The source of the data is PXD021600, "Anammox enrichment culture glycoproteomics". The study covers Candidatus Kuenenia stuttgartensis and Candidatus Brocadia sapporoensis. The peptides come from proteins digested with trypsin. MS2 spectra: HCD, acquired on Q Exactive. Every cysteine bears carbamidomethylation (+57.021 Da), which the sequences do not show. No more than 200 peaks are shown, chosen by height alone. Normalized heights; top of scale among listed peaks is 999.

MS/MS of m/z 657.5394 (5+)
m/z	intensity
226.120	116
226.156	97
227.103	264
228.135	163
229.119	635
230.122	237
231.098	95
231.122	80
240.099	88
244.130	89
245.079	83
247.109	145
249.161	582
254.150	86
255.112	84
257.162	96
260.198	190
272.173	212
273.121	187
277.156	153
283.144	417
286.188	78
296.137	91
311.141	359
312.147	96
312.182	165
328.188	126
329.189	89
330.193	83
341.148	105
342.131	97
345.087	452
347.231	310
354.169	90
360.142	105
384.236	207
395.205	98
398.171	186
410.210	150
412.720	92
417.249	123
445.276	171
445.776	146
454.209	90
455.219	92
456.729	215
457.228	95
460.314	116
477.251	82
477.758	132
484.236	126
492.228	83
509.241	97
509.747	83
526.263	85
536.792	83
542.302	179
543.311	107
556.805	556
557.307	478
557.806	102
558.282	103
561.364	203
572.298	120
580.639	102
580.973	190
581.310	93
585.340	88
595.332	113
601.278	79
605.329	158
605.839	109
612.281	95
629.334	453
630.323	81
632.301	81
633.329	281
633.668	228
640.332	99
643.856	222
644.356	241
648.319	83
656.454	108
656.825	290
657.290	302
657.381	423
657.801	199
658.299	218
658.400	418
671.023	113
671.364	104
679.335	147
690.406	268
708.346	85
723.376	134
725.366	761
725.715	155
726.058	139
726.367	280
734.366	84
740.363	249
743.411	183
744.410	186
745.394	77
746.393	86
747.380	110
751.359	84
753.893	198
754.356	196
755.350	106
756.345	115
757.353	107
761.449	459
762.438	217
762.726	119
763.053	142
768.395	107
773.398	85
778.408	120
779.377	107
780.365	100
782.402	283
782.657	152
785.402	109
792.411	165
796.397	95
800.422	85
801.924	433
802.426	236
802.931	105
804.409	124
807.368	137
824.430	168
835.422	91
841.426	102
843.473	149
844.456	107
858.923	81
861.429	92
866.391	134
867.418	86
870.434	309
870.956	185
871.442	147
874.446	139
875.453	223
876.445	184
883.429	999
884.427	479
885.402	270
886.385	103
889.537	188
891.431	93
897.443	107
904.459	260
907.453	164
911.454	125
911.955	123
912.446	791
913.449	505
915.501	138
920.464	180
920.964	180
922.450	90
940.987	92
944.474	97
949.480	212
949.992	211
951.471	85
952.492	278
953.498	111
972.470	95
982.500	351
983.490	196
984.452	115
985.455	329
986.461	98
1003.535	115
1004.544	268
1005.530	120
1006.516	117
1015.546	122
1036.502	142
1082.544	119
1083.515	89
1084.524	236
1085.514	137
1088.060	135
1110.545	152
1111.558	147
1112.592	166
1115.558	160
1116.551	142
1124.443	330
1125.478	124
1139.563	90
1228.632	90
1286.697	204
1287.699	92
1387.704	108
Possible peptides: {"SANLRPEDVQYISAHGTGTPANDKAETISIK": 0.99}
Precursor error: +3.8 ppm; Explained intensity: 30%; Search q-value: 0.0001; Organism: Kuenenia stuttgartiensis; Residues whose order the peaks leave open: S1-N3, L4-R5, P6-E7, S13-A14, G16-T17, G18-T19, A21-D23, I30-K31
Fragment ions: 255.112 b3-H2O, 260.198 y2, 273.121 b3, 283.144 internal PAN, 296.137 internal SAH, 342.131 internal PED, 347.231 y3, 384.236 internal NLR, 398.171 internal PAND, 445.276 y8 2+, 445.776 y8 2+ 13C, 460.314 y4, 526.263 internal PANDK, 542.302 b5, 561.364 y5, 580.639 y17 3+, 580.973 y17 3+ 13C, 581.310 y17 3+ 13C2, 595.332 y11 2+, 633.329 y19 3+, 633.668 y19 3+ 13C, 643.856 y12 2+, 644.356 y12 2+ 13C, 671.023 y20 3+, 690.406 y6, 725.366 y21 3+, 744.410 y7-NH3, 761.449 y7, 768.395 b7, 801.924 y16 2+, 802.426 y16 2+ 13C, 802.931 y16 2+ 13C2, 841.426 b15 2+, 861.429 b16-NH3 2+, 866.391 b8-NH3, 883.429 b8, 884.427 b8 13C, 889.537 y8, 911.454 b17-H2O 2+, 911.955 b17-H2O 2+ 13C, 920.464 b17 2+, 920.964 b17 2+ 13C, 940.987 y19-NH3 2+, 949.480 y19 2+, 982.500 b9, 1110.545 b10, 1111.558 b10 13C, 1286.697 y12, 1287.699 y12 13C